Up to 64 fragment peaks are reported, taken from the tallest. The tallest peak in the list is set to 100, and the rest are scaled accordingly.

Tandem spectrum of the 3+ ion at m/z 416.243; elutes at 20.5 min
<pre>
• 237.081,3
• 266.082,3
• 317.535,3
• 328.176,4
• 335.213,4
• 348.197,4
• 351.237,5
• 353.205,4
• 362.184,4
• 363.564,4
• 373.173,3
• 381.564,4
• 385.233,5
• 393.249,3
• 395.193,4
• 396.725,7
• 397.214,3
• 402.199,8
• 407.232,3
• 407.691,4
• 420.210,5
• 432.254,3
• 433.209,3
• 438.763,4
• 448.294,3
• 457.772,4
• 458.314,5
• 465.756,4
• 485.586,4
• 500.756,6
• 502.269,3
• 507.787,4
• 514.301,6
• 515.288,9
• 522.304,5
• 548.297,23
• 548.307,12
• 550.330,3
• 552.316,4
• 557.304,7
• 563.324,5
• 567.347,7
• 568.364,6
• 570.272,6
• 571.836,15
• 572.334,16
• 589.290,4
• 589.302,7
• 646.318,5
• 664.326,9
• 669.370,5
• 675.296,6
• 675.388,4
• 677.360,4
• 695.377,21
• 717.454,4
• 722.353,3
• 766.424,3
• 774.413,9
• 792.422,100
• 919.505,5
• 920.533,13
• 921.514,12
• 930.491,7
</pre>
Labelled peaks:
* 420.210 = y4
* 548.307 = y5 +K
* 695.377 = y6 +F
* 348.197 = y6++
* 792.422 = y7 +P
* 396.725 = y7++
* 920.533 = y8 +K
* 457.772 = b8++
* 522.304 = b9++ +E
* 402.199 = y4-H2O
* 677.360 = y6-H2O
* 774.413 = y7-H2O
* 589.302 = int(PFKSE)
Best hit: NLVKPFKSEGK (99%)
Matched intensity: 42%
Bond coverage: 7 of 10
Stretches of unproven order: N1-V3, G10-K11

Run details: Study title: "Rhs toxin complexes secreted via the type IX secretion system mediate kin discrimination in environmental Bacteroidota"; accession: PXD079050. The biological material was derived from Chryseobacterium nematophagum. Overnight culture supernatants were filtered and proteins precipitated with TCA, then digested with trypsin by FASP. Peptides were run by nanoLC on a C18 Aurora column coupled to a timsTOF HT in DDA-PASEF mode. The sample: material: culture supernatant (secreted proteins); time: overnight culture; extract: TCA precipitation. Digested with trypsin. Spectrometer: timsTOF HT.